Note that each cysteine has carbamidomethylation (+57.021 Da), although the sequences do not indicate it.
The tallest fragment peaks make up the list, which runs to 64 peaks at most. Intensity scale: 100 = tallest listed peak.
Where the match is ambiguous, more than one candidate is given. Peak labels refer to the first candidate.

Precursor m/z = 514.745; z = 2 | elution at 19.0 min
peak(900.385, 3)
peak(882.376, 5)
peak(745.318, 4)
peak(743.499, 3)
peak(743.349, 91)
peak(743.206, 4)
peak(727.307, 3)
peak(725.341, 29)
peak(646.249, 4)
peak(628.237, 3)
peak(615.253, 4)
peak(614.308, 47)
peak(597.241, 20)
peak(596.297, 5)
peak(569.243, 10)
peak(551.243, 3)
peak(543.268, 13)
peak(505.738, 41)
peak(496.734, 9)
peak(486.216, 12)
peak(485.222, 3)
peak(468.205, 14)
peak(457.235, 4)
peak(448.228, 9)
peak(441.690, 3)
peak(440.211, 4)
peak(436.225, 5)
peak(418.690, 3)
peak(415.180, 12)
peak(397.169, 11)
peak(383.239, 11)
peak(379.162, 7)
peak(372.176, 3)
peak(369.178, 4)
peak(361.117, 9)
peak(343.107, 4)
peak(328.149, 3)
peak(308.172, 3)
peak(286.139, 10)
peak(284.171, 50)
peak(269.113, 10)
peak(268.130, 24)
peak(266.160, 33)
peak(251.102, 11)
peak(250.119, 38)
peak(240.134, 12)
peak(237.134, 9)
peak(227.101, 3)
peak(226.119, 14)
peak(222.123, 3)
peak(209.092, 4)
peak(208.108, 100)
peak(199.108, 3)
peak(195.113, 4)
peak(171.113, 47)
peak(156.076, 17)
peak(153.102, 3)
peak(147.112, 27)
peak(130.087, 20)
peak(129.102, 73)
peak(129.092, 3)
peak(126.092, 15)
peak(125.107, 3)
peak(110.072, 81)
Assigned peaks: y1 147.11, y2 284.17, y3 383.24, y4 543.27, y5 614.31, y6 743.35, y6^2+ 372.18, y7^2+ 436.23, b2 286.14, b3 415.18, b4 486.22, b5 646.25, b6 745.32, b7 882.38, b7^2+ 441.69, y1-H2O 129.10, y1-NH3 130.09, y2-H2O 266.16, y6-H2O 725.34, b2-H2O 268.13, b2-NH3 269.11, b3-H2O 397.17, b4-H2O 468.21, b5-H2O 628.24, b6-H2O 727.31, precursor-H2O^2+ 505.74, int. VH 237.13, int. EAC-H2O 343.11, int. EAC 361.12, immonium H 110.07
Proposed peptide: (ac)-DKEACVHK
Certainty: good, 85%
Runners-up: something else - speculative, 15%
PTMs: acetylation on the N-terminus
Monoisotopic mass: 1027.4757 Da
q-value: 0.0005
Protein match: Serotransferrin (TF, P02787)
Order not shown by the fragments: none

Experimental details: The sample material stems from Homo sapiens. The sample: run type: fraction series; material: kidney cortex biopsy, pooled; fraction: gel slice 10. Proteolysis: trypsin. MS used: Q Exactive HF.